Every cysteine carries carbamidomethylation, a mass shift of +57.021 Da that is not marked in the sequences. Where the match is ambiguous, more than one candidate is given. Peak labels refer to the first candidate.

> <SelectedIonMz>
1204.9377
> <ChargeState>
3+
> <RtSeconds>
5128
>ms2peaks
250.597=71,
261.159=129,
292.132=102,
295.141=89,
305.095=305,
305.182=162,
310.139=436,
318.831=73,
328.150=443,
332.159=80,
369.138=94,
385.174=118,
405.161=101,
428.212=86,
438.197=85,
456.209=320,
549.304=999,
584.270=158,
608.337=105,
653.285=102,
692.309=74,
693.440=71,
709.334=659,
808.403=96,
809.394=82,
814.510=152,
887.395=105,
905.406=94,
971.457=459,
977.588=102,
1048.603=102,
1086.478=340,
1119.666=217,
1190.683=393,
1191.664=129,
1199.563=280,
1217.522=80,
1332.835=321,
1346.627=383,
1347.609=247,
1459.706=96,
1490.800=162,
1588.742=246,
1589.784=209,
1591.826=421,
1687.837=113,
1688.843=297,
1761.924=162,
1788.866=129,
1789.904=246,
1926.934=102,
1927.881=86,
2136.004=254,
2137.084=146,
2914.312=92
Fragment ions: 305.182 -> y3, 549.304 -> y5, 709.334 -> y6, 808.403 -> y7, 971.457 -> y8, 1086.478 -> y9, 1199.563 -> y10, 1346.627 -> y11, 1459.706 -> y12, 1588.742 -> y13, 1788.866 -> y15, 261.159 -> b2, 1687.837 -> b17, 692.309 -> y6-NH3, 2136.004 -> b21-H2O, 310.139 -> internal PTE-H2O, 328.150 -> internal PTE, 332.159 -> internal SFP
Candidate peptides:
1. FIPTEGAGASSFPSQPLHTVEIFLDYVCPFSAK (90%)
Mods: only the fixed ones | Formula: C168H246N38O49S | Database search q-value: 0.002 | Protein match: Thioredoxin-like fold domain-containing protein (SMACR_05813, A0A8S8ZGF2) | Location: 12-44 | Species: Sordaria macrospora | Precursor neutral mass: 3611.791 Da | Stretches of unproven order: F1-I2, P3-L17, T19-V20, P29-F30, S31-K33

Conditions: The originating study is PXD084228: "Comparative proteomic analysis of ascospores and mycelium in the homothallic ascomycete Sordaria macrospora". Source species: Sordaria macrospora. The study compares the proteomes of wild-type Sordaria macrospora sexual spores (ascospores) and vegetative mycelium to understand spore stress resistance. Three biological replicates per stage were analysed by label-free quantitative LC-MS after gel fractionation of each sample. Conditions of this sample: genotype: wild type; medium: SWG medium. The proteins were cleaved with trypsin. MS2 spectra: HCD, acquired on Q Exactive HF.